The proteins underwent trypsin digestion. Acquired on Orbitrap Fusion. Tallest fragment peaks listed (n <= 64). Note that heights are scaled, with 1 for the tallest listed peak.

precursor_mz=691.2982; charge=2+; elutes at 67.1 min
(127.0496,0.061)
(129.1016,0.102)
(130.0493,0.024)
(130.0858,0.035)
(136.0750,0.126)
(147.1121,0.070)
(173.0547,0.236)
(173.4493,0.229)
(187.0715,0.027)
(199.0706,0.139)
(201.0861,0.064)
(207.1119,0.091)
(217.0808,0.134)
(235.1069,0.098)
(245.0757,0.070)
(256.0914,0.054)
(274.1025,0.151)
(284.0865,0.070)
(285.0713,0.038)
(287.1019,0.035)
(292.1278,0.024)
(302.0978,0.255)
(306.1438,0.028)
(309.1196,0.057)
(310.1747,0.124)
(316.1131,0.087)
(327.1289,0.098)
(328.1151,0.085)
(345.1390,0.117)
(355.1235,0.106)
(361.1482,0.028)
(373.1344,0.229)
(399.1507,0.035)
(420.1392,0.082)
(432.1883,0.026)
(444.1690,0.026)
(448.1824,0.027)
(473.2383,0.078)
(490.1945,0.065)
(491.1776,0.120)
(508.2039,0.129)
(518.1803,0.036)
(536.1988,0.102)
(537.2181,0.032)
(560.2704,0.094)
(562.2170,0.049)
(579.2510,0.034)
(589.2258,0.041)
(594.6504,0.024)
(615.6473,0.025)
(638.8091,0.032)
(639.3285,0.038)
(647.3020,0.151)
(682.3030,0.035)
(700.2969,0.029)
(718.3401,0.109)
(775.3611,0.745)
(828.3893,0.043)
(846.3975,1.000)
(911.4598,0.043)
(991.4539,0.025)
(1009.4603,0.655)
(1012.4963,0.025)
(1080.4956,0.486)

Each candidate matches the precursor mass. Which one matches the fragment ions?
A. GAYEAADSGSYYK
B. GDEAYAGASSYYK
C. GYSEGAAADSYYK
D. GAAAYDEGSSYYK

Candidate B. Matching the b and y ions to the spectrum gives 5 for A, 14 for B, 4 for C and 5 for D.

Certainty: almost certain
Fragment annotation: 129.1016: y1-H2O, 130.0858: y1-NH3, 136.0750: immonium Y, 147.1121: y1, 173.0547: b2, 201.0861: internal-EA, 207.1119: internal-AY-CO, 217.0808: internal-DE-CO, 235.1069: internal-AY, 245.0757: internal-DE, 274.1025: a3, 284.0865: b3-H2O, 292.1278: internal-YAG, 302.0978: b3, 306.1438: internal-AYA, 310.1747: y2, 316.1131: internal-DEA, 345.1390: a4, 355.1235: b4-H2O, 373.1344: b4, 473.2383: y3, 508.2039: a5, 536.1988: b5, 560.2704: y4, 589.2258: b6-H2O, 647.3020: y5, 718.3401: y6, 775.3611: y7, 828.3893: y8-H2O, 846.3975: y8, 991.4539: y9-H2O, 1009.4603: y9, 1080.4956: y10